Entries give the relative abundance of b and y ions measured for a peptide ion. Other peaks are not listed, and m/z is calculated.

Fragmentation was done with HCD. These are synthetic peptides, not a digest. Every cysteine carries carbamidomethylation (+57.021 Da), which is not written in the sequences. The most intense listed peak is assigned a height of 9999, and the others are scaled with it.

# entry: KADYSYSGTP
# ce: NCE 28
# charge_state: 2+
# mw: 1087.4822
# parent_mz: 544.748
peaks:
116.071 : 9999 = y1
217.118 : 600 = y2
315.166 : 300 = b3
408.182 : 100 = b7++
478.230 : 500 = b4
487.217 : 500 = b9++
565.262 : 400 = b5
728.325 : 700 = b6
815.357 : 800 = b7
872.378 : 1700 = b8
973.426 : 4399 = b9
//

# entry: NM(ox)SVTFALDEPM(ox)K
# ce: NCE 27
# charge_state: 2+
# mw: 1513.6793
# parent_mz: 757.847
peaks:
147.113 : 200 = y1
262.086 : 7499 = b2
294.148 : 100 = y2
349.118 : 1700 = b3
391.201 : 4699 = y3
448.186 : 1000 = b4
520.244 : 1999 = y4
549.234 : 900 = b5
635.271 : 2500 = y5
700.825 : 200 = y12++
748.355 : 3100 = y6
767.339 : 500 = b7
819.392 : 4099 = y7
880.423 : 100 = b8
966.460 : 4099 = y8
995.450 : 200 = b9
1067.508 : 9999 = y9
1124.493 : 200 = b10
1166.576 : 2500 = y10
1253.608 : 5297 = y11
//

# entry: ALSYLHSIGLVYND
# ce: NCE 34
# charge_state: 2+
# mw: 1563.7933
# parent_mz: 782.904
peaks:
134.045 : 700 = y1
185.128 : 2300 = b2
248.088 : 9999 = y2
272.160 : 1100 = b3
411.151 : 2800 = y3
435.224 : 1400 = b4
528.298 : 400 = b10++
548.308 : 1000 = b5
685.367 : 4699 = b6
772.399 : 5097 = b7
885.483 : 2600 = b8
942.504 : 9101 = b9
1055.588 : 7299 = b10
1154.657 : 3701 = b11
1317.720 : 400 = b12
//

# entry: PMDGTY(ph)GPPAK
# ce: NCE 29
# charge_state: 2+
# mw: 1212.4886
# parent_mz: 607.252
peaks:
147.113 : 1200 = y1
218.150 : 200 = y2
229.101 : 2400 = b2
315.203 : 700 = y3
344.127 : 2500 = b3
401.149 : 200 = b4
412.255 : 1300 = y4
469.277 : 1600 = y5
558.725 : 800 = y10++
712.307 : 1300 = y6
745.226 : 200 = b6
802.248 : 900 = b7
813.354 : 900 = y7
870.376 : 3999 = y8
899.300 : 400 = b8
985.403 : 9999 = y9
1067.390 : 600 = b10
1116.443 : 5097 = y10
//

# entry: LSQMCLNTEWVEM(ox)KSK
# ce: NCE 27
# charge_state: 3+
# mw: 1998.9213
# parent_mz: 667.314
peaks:
147.113 : 1127 = y1
201.123 : 3239 = b2
234.145 : 1127 = y2
329.182 : 1409 = b3
362.240 : 423 = y3
369.197 : 141 = y6++
460.222 : 423 = b4
462.236 : 986 = y7++
509.275 : 845 = y4
526.758 : 282 = y8++
577.282 : 704 = y9++
620.253 : 423 = b5
634.303 : 2113 = y10++
638.318 : 2394 = y5
690.845 : 2676 = y11++
733.337 : 141 = b6
737.386 : 1971 = y6
770.860 : 6762 = y12++
836.381 : 9999 = y13++
883.899 : 282 = b14++
900.410 : 3942 = y14++
923.466 : 2676 = y7
927.415 : 423 = b15++
943.926 : 8168 = y15++
1052.508 : 986 = y8
1077.470 : 141 = b9
1153.556 : 845 = y9
1267.599 : 1267 = y10
1380.683 : 423 = y11
1540.713 : 282 = y12
//

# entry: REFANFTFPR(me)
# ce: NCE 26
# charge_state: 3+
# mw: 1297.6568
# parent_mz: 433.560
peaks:
143.597 : 200 = y2++
189.135 : 1600 = y1
217.132 : 400 = y3++
252.632 : 300 = b4++
267.655 : 200 = y4++
286.151 : 600 = b2
286.187 : 4799 = y2
309.653 : 100 = b5++
341.190 : 100 = y5++
383.188 : 300 = b6++
433.256 : 9999 = y3
433.711 : 400 = b7++
504.257 : 3601 = b4
534.303 : 6000 = y4
618.299 : 8500 = b5
681.372 : 1400 = y5
765.368 : 1999 = b6
795.415 : 200 = y6
866.416 : 300 = b7
//

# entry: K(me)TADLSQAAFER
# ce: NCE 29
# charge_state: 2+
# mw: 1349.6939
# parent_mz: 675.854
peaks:
175.119 : 3100 = y1
244.166 : 1000 = b2
304.162 : 400 = y2
315.203 : 400 = b3
415.224 : 400 = b8++
430.230 : 8100 = b4
451.230 : 300 = y3
522.267 : 400 = y4
543.314 : 1300 = b5
593.304 : 1400 = y5
721.363 : 1500 = y6
758.404 : 400 = b7
808.395 : 4599 = y7
829.441 : 1100 = b8
900.479 : 1700 = b9
921.479 : 9999 = y8
1036.506 : 2199 = y9
1047.547 : 500 = b10
1107.543 : 5000 = y10
1176.589 : 1600 = b11
1208.591 : 5698 = y11
//

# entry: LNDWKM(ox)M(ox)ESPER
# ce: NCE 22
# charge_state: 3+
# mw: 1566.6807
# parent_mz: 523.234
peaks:
228.134 : 2856 = b2
343.161 : 952 = b3
401.214 : 1428 = y3
456.184 : 238 = y7++
488.246 : 1190 = y4
520.231 : 2142 = y8++
540.728 : 476 = b8++
584.244 : 476 = b9++
613.271 : 3095 = y9++
617.289 : 476 = y5
670.784 : 9999 = y10++
727.806 : 5478 = y11++
//

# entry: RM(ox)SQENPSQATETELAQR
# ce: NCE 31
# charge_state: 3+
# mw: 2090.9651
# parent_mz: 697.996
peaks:
175.119 : 1000 = y1
303.178 : 900 = y2
304.144 : 300 = b2
324.642 : 300 = b5++
374.215 : 1899 = y3
381.664 : 1500 = b6++
391.176 : 200 = b3
430.190 : 700 = b7++
473.706 : 800 = b8++
487.299 : 2199 = y4
519.234 : 1100 = b4
537.735 : 500 = b9++
573.254 : 1899 = b10++
616.341 : 1700 = y5
623.778 : 400 = b11++
648.277 : 2199 = b5
665.833 : 700 = y12++
717.389 : 4599 = y6
762.320 : 9999 = b6
846.432 : 3300 = y7
946.405 : 1400 = b8
947.479 : 5400 = y8
1018.516 : 4699 = y9
1074.463 : 600 = b9
1145.500 : 400 = b10
1146.575 : 2300 = y10
1233.607 : 500 = y11
1330.660 : 100 = y12
//

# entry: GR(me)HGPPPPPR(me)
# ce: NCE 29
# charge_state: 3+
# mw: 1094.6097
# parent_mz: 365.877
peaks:
183.106 : 1400 = b3++
189.135 : 1800 = y1
211.617 : 2600 = b4++
228.146 : 600 = b2
240.650 : 600 = y4++
260.143 : 9301 = b5++
286.187 : 900 = y2
289.176 : 1000 = y5++
308.669 : 8197 = b6++
337.703 : 200 = y6++
357.196 : 500 = b7++
365.204 : 500 = b3
366.214 : 600 = y7++
383.240 : 4699 = y3
422.226 : 8700 = b4
480.293 : 9999 = y4
519.279 : 1600 = b5
577.346 : 6000 = y5
616.331 : 200 = b6
674.398 : 200 = y6
//